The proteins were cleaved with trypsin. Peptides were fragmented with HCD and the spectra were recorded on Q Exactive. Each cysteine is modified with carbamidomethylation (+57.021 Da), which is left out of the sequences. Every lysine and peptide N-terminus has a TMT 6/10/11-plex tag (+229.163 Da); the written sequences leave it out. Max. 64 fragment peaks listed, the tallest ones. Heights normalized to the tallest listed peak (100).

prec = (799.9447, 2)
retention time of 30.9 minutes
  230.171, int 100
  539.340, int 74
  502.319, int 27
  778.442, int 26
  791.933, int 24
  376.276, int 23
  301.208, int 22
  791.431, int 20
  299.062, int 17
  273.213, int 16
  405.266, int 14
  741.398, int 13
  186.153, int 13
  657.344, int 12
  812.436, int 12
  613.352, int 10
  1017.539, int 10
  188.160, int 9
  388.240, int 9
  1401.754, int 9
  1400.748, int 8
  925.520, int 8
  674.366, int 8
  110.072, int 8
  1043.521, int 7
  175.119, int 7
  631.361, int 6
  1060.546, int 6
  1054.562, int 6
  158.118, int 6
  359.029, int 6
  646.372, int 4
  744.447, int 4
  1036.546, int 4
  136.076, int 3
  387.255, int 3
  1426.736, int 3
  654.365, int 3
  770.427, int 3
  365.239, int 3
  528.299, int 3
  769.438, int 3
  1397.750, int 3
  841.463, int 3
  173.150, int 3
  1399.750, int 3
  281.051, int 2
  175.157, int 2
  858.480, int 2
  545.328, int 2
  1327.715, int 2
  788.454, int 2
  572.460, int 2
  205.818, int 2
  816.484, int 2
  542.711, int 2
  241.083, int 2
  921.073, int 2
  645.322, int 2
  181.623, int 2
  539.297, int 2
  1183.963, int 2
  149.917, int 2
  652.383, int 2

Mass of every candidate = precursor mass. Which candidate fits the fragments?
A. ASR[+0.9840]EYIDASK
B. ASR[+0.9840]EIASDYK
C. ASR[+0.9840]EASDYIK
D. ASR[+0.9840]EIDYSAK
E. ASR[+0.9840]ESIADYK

B
Matched b and y ions per candidate: 7 for A, 12 for B, 7 for C, 8 for D and 10 for E.

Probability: 85%
Peak identities: y1 (376.276) | y2 (539.340) | y3 (654.365) | y4 (741.398) | y5 (812.436) | y6 (925.520) | y7 (1054.562) | b1 (301.208) | b2 (388.240) | b3 (545.328) | b4 (674.366) | b8 (1060.546) | y7-H2O (1036.546) | b3-NH3 (528.299) | b4-NH3 (657.344) | b5-H2O (769.438) | b5-NH3 (770.427) | b6-NH3 (841.463) | b8-NH3 (1043.521) | a1 (273.213) | a4 (646.372) | prec-NH3^2 (791.431) | imm. Y (136.076) | intact tag (230.171) | prec-NH3^2 M+1 (791.933)